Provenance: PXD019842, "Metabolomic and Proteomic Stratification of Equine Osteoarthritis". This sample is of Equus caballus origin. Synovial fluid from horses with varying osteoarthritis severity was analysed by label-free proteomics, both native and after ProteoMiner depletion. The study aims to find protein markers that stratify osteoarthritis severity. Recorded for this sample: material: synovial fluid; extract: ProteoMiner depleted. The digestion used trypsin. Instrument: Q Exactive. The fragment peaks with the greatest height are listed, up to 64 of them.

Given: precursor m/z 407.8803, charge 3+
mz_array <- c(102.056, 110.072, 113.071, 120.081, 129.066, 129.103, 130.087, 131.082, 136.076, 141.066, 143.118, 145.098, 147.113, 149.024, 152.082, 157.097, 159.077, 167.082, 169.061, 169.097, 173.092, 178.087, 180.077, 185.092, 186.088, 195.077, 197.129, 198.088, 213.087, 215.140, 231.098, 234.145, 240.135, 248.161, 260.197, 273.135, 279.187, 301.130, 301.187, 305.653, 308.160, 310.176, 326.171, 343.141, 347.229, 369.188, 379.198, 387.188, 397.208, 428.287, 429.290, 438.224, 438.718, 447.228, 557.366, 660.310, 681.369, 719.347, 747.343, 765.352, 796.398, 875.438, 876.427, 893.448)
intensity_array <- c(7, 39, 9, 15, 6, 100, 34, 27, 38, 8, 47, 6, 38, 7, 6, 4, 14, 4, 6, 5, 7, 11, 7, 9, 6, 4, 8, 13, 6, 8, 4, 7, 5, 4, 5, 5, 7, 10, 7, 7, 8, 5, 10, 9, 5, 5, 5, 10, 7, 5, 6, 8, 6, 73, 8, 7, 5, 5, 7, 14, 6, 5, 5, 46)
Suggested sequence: ASGIPDRFSGSK
Estimated confidence: secure
Lower-ranked matches: -
Mods: none
Formula: C52H84N16O18
Calculated mass: 1220.6149 Da
Error: +3.4 ppm
Cleavages seen: 6 of 11
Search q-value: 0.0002
Observed mass: 1220.619 Da
Order not shown by the fragments: A1-S2, G3-I4, R7-G10
Peak labels:
ion	m/z
F immonium	120.081
y1-H2O	129.103
y1-NH3	130.087
a2	131.082
b2-H2O	141.066
y1	147.113
b2	159.077
b3-H2O	198.088
y2	234.145
int IPD	326.171
int PDR	369.188
y8-H2O++	438.224
y8-NH3++	438.718
y8++	447.228
int PDRFSG	660.310
y6	681.369
y7	796.398
y8-H2O	875.438
y8-NH3	876.427
y8	893.448